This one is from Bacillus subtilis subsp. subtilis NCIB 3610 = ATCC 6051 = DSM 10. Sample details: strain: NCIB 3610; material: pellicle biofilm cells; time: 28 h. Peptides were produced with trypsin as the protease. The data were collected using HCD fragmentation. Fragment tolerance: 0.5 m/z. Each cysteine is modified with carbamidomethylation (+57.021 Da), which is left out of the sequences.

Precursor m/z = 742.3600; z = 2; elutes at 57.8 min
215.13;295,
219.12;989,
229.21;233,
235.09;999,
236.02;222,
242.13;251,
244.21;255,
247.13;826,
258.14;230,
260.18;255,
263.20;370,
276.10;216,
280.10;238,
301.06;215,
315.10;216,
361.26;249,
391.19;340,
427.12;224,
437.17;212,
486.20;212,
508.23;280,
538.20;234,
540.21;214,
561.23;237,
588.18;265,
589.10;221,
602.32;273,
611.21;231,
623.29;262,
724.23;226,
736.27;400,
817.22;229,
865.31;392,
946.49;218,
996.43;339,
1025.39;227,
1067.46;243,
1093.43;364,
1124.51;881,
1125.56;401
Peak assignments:
437.17 y3
508.23 y4
623.29 y5
736.27 y6
865.31 y7
996.43 y8
1067.46 y9
1124.51 y10
247.13 b2
229.21 b2-H2O
219.12 a2
1125.56 y10 iso1
Rank 1: FVIGAMELDAMMR (0.99)
Modified residues: none; Formula: C64H106N16O18S3; Calculated mass: 1482.7033 Da; Share of listed intensity explained: 41%; Bond coverage: 9 of 12; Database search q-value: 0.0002; Protein match: Uncharacterized protein YtoI (ytoI, O34921); Protein positions: 99-111